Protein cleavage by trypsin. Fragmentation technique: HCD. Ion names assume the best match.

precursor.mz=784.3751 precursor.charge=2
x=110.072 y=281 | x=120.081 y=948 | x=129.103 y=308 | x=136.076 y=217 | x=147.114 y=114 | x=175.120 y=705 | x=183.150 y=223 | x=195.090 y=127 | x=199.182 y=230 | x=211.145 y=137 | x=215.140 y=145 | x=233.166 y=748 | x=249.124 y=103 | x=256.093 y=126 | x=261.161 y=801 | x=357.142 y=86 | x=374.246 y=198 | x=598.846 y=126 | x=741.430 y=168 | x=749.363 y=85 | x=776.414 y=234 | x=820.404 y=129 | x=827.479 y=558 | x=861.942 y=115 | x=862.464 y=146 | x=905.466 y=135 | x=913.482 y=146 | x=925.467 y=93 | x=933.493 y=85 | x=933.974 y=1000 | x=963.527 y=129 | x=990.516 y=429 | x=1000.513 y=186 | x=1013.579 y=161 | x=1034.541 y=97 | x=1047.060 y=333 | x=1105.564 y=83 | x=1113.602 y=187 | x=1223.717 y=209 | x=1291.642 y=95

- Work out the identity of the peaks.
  {"y1": 175.120, "y6": 749.363, "y7": 820.404, "y8": 933.493, "y9": 1034.541, "y10": 1105.564, "y12": 1291.642, "a2": 249.124, "immonium F": 120.081}

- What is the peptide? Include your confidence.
  1. FEGEATLADLMQSR: 0.99
Probable second peptide in the scan: DPSGVLSPYTYTLR, charge 2, m/z 784.90; its peaks: b4 357.142, y7 913.482, y8 1000.513, y9 1113.602